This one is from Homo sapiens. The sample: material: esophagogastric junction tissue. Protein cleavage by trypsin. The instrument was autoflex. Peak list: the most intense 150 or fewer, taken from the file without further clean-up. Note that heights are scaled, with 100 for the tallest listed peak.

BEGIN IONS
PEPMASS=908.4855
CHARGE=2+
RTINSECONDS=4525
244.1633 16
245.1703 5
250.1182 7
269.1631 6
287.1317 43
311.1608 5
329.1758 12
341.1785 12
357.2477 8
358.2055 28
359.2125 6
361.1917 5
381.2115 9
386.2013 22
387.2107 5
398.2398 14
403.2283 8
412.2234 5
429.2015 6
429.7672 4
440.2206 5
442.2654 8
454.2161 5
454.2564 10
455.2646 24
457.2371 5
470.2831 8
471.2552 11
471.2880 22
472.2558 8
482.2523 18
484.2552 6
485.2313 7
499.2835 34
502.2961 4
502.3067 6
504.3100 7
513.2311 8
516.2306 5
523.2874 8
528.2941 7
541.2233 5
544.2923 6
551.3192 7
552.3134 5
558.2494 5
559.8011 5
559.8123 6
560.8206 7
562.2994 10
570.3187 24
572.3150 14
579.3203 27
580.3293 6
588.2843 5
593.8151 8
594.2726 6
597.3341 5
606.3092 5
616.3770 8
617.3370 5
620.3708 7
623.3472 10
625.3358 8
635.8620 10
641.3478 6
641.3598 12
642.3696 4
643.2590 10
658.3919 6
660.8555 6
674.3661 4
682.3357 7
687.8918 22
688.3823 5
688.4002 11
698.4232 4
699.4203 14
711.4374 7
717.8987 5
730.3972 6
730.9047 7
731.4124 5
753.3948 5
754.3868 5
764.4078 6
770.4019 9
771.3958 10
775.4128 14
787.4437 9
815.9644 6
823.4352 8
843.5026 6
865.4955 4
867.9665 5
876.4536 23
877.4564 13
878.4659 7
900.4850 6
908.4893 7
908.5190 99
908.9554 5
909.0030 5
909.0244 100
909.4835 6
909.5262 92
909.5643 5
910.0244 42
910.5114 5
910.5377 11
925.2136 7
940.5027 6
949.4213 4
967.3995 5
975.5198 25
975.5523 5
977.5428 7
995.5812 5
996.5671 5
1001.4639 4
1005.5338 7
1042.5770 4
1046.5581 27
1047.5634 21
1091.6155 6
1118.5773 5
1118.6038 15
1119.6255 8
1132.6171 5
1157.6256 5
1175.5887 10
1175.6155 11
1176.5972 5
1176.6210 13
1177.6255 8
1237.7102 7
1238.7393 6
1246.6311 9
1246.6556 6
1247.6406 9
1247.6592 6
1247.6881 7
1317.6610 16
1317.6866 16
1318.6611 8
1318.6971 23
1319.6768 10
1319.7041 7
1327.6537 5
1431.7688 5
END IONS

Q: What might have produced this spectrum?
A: TANVIAAEAVTC(cam)LVIDR - 99%

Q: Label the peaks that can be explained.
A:
287.1317: b3
358.2055: a4
359.2125: a4 isotope
386.2013: b4
398.2398: int ANVI
403.2283: y3
471.2880: a5
482.2523: b5-NH3
499.2835: b5
502.3067: y4
552.3134: b6-H2O
570.3187: b6
623.3472: b7-H2O
641.3598: b7
770.4019: b8
775.4128: y6
823.4352: b9-H2O
876.4536: y7
877.4564: y7 isotope
878.4659: y7 2nd isotope
940.5027: b10
975.5198: y8
1046.5581: y9
1047.5634: y9 isotope
1175.6155: y10
1176.6210: y10 isotope
1177.6255: y10 2nd isotope
1246.6556: y11
1247.6592: y11 isotope
1317.6866: y12
1318.6971: y12 isotope
1319.7041: y12 2nd isotope
Likely co-fragmented peptide: SVAAIHPSLEIPMLIPK (2+), giving y2 244.1633, y3 357.2477, b5 442.2654, b6 579.3203, y6 698.4232, b10 1005.5338, y11 1237.7102